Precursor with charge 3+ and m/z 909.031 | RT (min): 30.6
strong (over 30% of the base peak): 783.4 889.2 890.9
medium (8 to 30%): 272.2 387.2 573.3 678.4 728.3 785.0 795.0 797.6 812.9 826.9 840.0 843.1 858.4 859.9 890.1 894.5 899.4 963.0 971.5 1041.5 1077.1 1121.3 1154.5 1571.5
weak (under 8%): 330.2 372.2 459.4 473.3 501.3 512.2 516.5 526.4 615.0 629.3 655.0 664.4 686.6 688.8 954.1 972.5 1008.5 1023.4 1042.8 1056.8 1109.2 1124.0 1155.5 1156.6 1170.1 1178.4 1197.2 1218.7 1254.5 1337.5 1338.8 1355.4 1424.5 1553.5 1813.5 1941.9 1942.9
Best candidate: (tmt)-GSVS(ph)DC(cam)S(ph)DGTSELEEPLGEDPR
Reliability: favoured, 80%
Other candidates: (tmt)-GS(ph)VSDC(cam)S(ph)DGTSELEEPLGEDPR [outside chance, 10%]; (tmt)-GS(ph)VS(ph)DC(cam)SDGTSELEEPLGEDPR [outside chance, 10%]
The doubt is over which residue is modified.
Protein: ETS domain-containing transcription factor ERF (ERF, P50548); Residues: 184-205; Observed mass: 2724.071 Da
Interpreted peaks (best match): 272.2 (y2 +PR), 387.2 (y3 +D), 573.3 (y5 +GE), 783.4 (y7 +PL), 1041.5 (y9 +EE), 1154.5 (y10 +L), 473.3 (b3 +(tmt)-GSV), 1254.5 (b9), 1355.4 (b10 +T), 678.4 (b10^2), 1571.5 (b12 +SE), 843.1 (b13^2 +L), 1077.1 (b17^2), 1170.1 (b19^2 +GE), 894.5 (y8-18), 1023.4 (y9-18), 1337.5 (b10-18), 1424.5 (b11-18), 1553.5 (b12-18), 858.4 (b14-98^2), 963.0 (b15-18^2), 1941.9 (b16-98), 971.5 (b16-98^2), 1121.3 (b19-98^2), 1178.4 (b20-98^2), 1218.7 (b20-18^2), 1155.5 (y10+i), 1942.9 (b16-98+i)

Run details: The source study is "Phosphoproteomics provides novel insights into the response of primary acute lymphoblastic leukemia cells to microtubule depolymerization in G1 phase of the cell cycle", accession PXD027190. Source species: Homo sapiens. Conditions of this sample: strain: ALL-5 primary acute lymphoblastic leukemia cells; material: cells (G1 phase, elutriated); health: acute lymphoblastic leukemia; medium: Iscove's Modified Dulbecco's Medium with supplements; extract: phosphopeptide enriched (TiO2 and Fe-NTA). The digest was prepared with trypsin. Instrument of acquisition: Orbitrap Fusion Lumos. Expect fragment mass errors of up to 0.5 m/z.